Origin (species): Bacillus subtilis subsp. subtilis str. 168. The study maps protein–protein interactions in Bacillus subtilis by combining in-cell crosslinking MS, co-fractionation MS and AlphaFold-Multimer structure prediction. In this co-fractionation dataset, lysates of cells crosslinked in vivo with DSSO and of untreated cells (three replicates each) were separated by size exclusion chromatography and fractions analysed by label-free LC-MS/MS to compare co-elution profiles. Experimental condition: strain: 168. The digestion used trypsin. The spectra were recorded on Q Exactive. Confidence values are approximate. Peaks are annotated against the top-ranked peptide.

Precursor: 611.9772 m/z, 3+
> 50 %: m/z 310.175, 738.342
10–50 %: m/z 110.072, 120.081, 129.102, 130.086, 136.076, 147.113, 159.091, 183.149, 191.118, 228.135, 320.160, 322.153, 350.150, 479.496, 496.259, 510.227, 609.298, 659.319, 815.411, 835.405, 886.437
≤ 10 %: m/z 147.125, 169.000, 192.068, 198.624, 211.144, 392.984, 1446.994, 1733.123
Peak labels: 147.113 y1, 310.175 y2, 496.259 y3, 659.319 y4, 815.411 y6, 886.437 y7, 510.227 b5, 609.298 b6, 738.342 b7, 835.405 b8, 129.102 y1-H2O, 130.086 y1-NH3, 183.149 int PI-CO, 211.144 int PI, 228.135 int AGV, 320.160 int GVY, 322.153 int YW-CO, 350.150 int YW, 110.072 imm(H), 136.076 imm(Y), 159.091 imm(W)
Hits:
  DGSLHVEPIAGVYWYK (confidence 99%)
Mods: none
Elemental formula: C87H124N20O24
Mass error: +0.0 ppm
Bond coverage: 10 of 15
Protein: Oligopeptide-binding protein OppA (oppA, P24141)
Residues: 289-304
Taxon: Bacillus subtilis
Observed mass: 1832.910 Da
Order not fixed by the main ion series: D1-H5, G11-V12